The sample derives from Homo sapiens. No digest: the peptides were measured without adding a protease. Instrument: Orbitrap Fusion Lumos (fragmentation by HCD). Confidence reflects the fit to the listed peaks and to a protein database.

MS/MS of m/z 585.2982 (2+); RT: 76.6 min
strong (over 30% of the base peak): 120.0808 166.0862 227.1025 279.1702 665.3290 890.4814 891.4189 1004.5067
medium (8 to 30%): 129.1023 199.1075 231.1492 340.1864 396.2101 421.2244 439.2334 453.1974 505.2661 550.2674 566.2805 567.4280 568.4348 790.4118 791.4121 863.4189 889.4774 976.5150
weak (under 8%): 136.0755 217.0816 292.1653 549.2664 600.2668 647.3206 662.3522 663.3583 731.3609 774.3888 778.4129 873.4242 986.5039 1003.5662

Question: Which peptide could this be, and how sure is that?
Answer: KYFPEPELF [high]

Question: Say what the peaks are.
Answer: y1 +F at 166.0862 | y2 +L at 279.1702 | y4 +PE at 505.2661 | y6 +PE at 731.3609 | b2 +KY at 292.1653 | b3 +F at 439.2334 | b5 +PE at 665.3290 | b7 +PE at 891.4189 | b8 +L at 1004.5067 | b3-H2O at 421.2244 | b5-H2O at 647.3206 | b8-H2O at 986.5039 | a8 at 976.5150 | int. PE-CO at 199.1075 | int. PE at 227.1025 | int. PEL at 340.1864 | int. PEPE at 453.1974 | int. PEPEL at 566.2805 | imm(F) at 120.0808 | imm(Y) at 136.0755

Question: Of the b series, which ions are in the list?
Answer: b2, b3, b5, b7 and b8.

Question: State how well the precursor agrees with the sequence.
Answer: Error +1.2 ppm vs. calculated m/z 585.2975.

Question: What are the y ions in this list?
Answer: y1, y2, y4 and y6.

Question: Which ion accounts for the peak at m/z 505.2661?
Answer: The annotation at m/z 505.2661 is y4, which stands for the last 4 residues (PELF), charge 1+.